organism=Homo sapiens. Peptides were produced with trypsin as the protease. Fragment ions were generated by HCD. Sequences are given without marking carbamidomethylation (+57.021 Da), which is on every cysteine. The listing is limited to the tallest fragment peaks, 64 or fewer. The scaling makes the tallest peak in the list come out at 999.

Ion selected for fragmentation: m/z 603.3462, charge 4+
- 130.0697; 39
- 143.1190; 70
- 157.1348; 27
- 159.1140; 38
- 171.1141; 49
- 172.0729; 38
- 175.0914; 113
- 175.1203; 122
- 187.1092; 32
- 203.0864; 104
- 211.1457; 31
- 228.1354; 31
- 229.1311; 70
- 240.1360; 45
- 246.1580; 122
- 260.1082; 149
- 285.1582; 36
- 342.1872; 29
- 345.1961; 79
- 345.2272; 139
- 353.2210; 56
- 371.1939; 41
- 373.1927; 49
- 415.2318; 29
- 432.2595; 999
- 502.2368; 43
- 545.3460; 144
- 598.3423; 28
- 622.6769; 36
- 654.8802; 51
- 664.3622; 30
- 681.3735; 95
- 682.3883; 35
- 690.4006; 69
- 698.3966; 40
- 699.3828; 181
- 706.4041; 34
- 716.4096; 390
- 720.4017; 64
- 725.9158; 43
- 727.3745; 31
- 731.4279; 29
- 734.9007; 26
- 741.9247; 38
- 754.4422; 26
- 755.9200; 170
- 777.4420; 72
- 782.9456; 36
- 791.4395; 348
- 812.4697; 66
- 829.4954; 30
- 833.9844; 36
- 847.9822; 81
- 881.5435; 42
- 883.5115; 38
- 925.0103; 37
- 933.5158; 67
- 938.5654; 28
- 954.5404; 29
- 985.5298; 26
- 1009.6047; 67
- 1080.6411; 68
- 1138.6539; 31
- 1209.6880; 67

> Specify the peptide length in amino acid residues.
A total of 23 residues.

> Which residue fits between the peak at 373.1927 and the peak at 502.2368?
The separation is 129.0441, consistent with glutamate (E) at residue mass 129.0426.

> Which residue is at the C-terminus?
R (arginine).

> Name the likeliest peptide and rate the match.
MAGLEAQKRPLMLAALNGLSVAR
Confidence: 98%

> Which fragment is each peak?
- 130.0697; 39 ?
- 143.1190; 70 internal GL-CO
- 157.1348; 27 ?
- 159.1140; 38 internal SV-CO
- 171.1141; 49 internal GL
- 172.0729; 38 internal NG
- 175.0914; 113 a2
- 175.1203; 122 y1
- 187.1092; 32 internal SV
- 203.0864; 104 b2
- 211.1457; 31 internal PL
- 228.1354; 31 internal LN
- 229.1311; 70 y2-NH3
- 240.1360; 45 ?
- 246.1580; 122 y2
- 260.1082; 149 b3
- 285.1582; 36 internal LNG
- 342.1872; 29 internal PLM
- 345.1961; 79 a4
- 345.2272; 139 y3
- 353.2210; 56 ?
- 371.1939; 41 internal AGLE
- 373.1927; 49 b4
- 415.2318; 29 y4-NH3
- 432.2595; 999 y4
- 502.2368; 43 b5
- 545.3460; 144 y5
- 598.3423; 28 b11^2
- 622.6769; 36 b18^3
- 654.8802; 51 ?
- 664.3622; 30 ?
- 681.3735; 95 ?
- 682.3883; 35 ?
- 690.4006; 69 ?
- 698.3966; 40 y7-H2O
- 699.3828; 181 y7-NH3
- 706.4041; 34 ?
- 716.4096; 390 y7
- 720.4017; 64 b13^2
- 725.9158; 43 ?
- 727.3745; 31 ?
- 731.4279; 29 ?
- 734.9007; 26 ?
- 741.9247; 38 ?
- 754.4422; 26 ?
- 755.9200; 170 b14^2
- 777.4420; 72 ?
- 782.9456; 36 ?
- 791.4395; 348 b15^2
- 812.4697; 66 y8-NH3
- 829.4954; 30 y8
- 833.9844; 36 ?
- 847.9822; 81 b16^2
- 881.5435; 42 ?
- 883.5115; 38 y9-NH3
- 925.0103; 37 b18-NH3^2
- 933.5158; 67 b18^2
- 938.5654; 28 ?
- 954.5404; 29 y10-NH3
- 985.5298; 26 b9
- 1009.6047; 67 ?
- 1080.6411; 68 ?
- 1138.6539; 31 ?
- 1209.6880; 67 ?

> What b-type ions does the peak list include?
b2, b3, b4, b5, b9, b11, b13, b14, b15, b16 and b18.

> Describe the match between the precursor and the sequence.
Theoretical m/z 603.3410; mass error +8.6 ppm.

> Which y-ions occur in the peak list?
y1, y2, y3, y4, y5, y7 and y8.